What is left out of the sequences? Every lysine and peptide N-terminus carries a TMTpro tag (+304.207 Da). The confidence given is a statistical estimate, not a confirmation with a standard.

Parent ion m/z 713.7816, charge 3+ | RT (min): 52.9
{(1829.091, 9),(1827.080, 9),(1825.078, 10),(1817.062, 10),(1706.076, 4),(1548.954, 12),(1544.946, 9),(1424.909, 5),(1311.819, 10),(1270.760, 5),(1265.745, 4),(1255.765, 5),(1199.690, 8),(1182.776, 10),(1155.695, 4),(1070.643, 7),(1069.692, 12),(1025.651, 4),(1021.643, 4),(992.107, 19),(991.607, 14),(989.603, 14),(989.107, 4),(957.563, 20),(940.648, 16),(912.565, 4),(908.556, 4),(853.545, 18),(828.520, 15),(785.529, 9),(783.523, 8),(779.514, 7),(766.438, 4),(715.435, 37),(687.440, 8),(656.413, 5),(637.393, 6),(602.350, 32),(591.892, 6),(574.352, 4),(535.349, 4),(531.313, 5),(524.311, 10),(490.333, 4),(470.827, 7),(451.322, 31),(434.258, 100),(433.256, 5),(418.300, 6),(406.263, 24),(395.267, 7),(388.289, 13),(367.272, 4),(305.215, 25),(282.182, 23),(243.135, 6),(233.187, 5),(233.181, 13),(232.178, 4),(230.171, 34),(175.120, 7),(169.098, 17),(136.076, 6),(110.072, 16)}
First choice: EPALLELEGKK
Match confidence: 99%
Modified residues: only the fixed ones
Formula: C79[13C]21H170N16[15N]6O27
Theoretical neutral mass: 2138.3132 Da
Mass error: +4.5 ppm
Organism: Mus musculus
Measured neutral mass: 2138.323 Da
Order not fixed by the main ion series: G9-K10
Ion assignments: 169.098 [int(PA)]; 243.135 [int(LE)]; 282.182 [int(PAL)]; 305.215 [tag ion]; 395.267 [int(PALL)]; 406.263 [a1]; 434.258 [b1]; 451.322 [y1]; 470.827 [y3^2]; 490.333 [int(GK)]; 524.311 [int(PALLE)]; 531.313 [b2]; 535.349 [y4^2]; 574.352 [a3]; 591.892 [y5^2]; 602.350 [b3]; 637.393 [int(PALLEL)]; 656.413 [y6^2]; 687.440 [a4]; 715.435 [b4]; 828.520 [b5]; 853.545 [y10^2]; 940.648 [y3]; 957.563 [b6]; 1069.692 [y4]; 1070.643 [b7]; 1182.776 [y5]; 1199.690 [b8]; 1311.819 [y6]; 1424.909 [y7]; 1706.076 [y10]

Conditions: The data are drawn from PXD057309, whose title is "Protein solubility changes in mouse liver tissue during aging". The sample was obtained from Mus musculus. The study examines how protein solubility changes in mouse liver with age, profiling soluble and insoluble (insolubilome) protein fractions. Liver tissue fractions from mice of different ages were TMT 18-plex labelled, pooled and fractionated, so each run holds all conditions. Recorded for this sample: run type: fraction series; material: liver; fraction: 48. Digest: trypsin. Precursors were fragmented using HCD; instrument: Orbitrap Exploris 480.